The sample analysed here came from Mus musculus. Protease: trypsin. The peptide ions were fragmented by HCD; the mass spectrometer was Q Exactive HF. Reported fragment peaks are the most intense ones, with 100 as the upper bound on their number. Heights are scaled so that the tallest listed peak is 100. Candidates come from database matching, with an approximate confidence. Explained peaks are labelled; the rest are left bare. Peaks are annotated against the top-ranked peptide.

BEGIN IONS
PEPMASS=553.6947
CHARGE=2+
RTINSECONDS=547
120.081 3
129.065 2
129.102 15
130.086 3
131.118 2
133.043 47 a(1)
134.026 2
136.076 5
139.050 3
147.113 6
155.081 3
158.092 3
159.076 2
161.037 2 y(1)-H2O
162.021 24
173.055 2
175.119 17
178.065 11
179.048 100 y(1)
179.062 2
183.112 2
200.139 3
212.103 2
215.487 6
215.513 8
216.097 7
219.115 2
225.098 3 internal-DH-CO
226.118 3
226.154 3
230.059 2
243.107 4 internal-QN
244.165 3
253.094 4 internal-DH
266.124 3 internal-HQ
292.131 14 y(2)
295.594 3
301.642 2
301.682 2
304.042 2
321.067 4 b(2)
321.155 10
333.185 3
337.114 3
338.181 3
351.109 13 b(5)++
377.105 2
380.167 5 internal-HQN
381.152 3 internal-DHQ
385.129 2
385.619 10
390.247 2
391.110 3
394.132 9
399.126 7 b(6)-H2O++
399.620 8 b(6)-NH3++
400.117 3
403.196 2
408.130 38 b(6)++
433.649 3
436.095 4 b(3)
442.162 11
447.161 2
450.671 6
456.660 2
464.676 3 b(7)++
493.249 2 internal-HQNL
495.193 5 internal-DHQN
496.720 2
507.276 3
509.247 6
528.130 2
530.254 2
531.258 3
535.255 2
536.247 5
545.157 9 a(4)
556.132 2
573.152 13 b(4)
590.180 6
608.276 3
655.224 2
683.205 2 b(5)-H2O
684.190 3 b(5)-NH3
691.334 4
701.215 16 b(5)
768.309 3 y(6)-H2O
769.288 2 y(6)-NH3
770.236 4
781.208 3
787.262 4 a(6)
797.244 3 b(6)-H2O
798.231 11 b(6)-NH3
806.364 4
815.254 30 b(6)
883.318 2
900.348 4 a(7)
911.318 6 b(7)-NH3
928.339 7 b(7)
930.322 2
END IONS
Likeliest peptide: C[+57.0215]C[+57.0215]DHQNLC[+57.0215]
Chance of being right: 98%
PTMs: carbamidomethylation on C1, carbamidomethylation on C2 and carbamidomethylation on C8
Chemical formula: C40H63N15O16S3
Calculated mass: 1105.3739 Da
Precursor error: +0.8 ppm
Share of listed intensity explained: 57%
Cleavages seen: 6 of 7
Source protein: Prostate and testis expressed protein 14 (Pate14, Q3UN54)
Protein positions: 89-96
Specificity: one end was not made by the enzyme
Order not fixed by the main ion series: none